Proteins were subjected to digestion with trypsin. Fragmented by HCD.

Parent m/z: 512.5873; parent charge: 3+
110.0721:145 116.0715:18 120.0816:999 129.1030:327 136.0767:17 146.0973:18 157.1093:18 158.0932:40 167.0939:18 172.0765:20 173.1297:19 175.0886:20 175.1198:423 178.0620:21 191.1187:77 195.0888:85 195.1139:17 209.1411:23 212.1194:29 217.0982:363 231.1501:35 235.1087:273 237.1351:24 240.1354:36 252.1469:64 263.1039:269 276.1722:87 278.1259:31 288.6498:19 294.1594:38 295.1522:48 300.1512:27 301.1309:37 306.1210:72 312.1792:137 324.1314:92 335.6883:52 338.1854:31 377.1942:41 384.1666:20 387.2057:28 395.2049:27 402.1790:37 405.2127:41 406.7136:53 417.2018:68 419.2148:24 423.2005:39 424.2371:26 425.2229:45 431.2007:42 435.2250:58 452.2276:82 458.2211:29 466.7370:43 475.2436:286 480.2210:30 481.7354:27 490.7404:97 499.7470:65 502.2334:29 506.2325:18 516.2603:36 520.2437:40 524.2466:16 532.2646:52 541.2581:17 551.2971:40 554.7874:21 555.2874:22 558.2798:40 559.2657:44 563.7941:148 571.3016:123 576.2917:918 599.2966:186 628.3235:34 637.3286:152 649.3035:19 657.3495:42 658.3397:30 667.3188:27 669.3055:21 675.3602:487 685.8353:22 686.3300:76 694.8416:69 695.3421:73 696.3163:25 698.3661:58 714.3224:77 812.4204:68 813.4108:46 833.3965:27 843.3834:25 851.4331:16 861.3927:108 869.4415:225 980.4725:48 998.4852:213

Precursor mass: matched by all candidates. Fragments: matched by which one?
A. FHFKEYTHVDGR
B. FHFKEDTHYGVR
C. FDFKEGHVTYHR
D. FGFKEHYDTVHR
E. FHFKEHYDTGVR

Answer C: FDFKEGHVTYHR.

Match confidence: 99%
Assigned peaks: 110.0721 -> immonium H, 120.0816 -> immonium F, 136.0767 -> immonium Y, 157.1093 -> y1-H2O, 158.0932 -> y1-NH3, 167.0939 -> internal-GH-CO, 175.1198 -> y1, 195.0888 -> internal-GH, 209.1411 -> internal-HV-CO, 235.1087 -> a2, 237.1351 -> internal-HV, 263.1039 -> b2, 276.1722 -> internal-FK, 288.6498 -> y4²⁺, 294.1594 -> internal-GHV, 295.1522 -> y2-NH3, 301.1309 -> internal-YH, 306.1210 -> internal-EGH-H2O, 312.1792 -> y2, 324.1314 -> internal-EGH, 338.1854 -> y5²⁺, 384.1666 -> internal-TYH-H2O, 387.2057 -> internal-FKE-H2O, 395.2049 -> internal-GHVT, 402.1790 -> internal-TYH, 405.2127 -> internal-FKE, 406.7136 -> y6²⁺, 423.2005 -> internal-EGHV, 425.2229 -> y10³⁺, 431.2007 -> b7²⁺, 435.2250 -> y7²⁺, 452.2276 -> internal-KEGH, 458.2211 -> y3-NH3, 475.2436 -> y3, 490.7404 -> y8-H2O²⁺, 499.7470 -> y8²⁺, 520.2437 -> internal-DFKE, 554.7874 -> y9-H2O²⁺, 555.2874 -> y9-H2O²⁺ M+1, 558.2798 -> y4-H2O, 559.2657 -> y4-NH3, 563.7941 -> y9²⁺, 576.2917 -> y4, 628.3235 -> y10-H2O²⁺, 637.3286 -> y10²⁺, 649.3035 -> b5-H2O, 657.3495 -> y5-H2O, 658.3397 -> y5-NH3, 675.3602 -> y5, 685.8353 -> y11-H2O²⁺, 686.3300 -> y11-NH3²⁺, 694.8416 -> y11²⁺, 695.3421 -> y11²⁺ M+1, 812.4204 -> y6, 833.3965 -> a7, 843.3834 -> b7-H2O, 851.4331 -> y7-H2O, 861.3927 -> b7, 869.4415 -> y7, 980.4725 -> y8-H2O, 998.4852 -> y8